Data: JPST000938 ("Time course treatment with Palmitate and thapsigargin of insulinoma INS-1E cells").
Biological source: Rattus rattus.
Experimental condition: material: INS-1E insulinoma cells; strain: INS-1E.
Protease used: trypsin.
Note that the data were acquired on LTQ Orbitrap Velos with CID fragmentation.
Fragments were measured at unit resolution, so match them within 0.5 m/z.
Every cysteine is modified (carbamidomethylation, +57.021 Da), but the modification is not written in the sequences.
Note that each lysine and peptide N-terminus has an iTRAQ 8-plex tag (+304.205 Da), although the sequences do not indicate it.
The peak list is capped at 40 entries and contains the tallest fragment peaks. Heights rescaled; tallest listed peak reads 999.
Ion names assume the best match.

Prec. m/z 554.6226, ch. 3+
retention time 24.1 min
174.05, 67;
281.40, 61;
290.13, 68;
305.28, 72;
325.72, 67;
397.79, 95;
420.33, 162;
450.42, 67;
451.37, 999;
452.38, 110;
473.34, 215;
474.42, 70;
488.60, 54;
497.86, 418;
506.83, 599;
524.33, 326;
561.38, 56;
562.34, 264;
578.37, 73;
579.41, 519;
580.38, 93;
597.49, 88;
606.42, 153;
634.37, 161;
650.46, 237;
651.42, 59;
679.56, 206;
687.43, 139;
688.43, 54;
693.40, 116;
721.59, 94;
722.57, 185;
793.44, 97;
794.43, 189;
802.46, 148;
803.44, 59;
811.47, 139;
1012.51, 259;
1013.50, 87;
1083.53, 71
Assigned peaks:
- y1, 451.37
- y2, 579.41
- y3, 650.46
- y3^2+, 325.72
- b3, 578.37
- b4, 693.40
- b5, 794.43
- b5^2+, 397.79
- b6, 1012.51
- b6^2+, 506.83
- b7, 1083.53
- b8^2+, 606.42
- y2-18, 561.38
- y2-17, 562.34
- b6-18^2+, 497.86
- b8-18^2+, 597.49
- y1 M+1, 452.38
- y2 M+1, 580.38
- y3 M+1, 651.42
- b6 M+1, 1013.50
Possible sequences:
1) GTDDTW(+31.99)AQK 0.90
Formula: C57[13C]14H112N18[15N]2O25
Error: -3.5 ppm
Intensity explained: 65%
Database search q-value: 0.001
Source protein: Unconventional myosin-Va (Myo5a, Q9QYF3)
Protein positions: 518-526
Measured neutral mass: 1660.846 Da
Residues the ladder does not order: G1-D3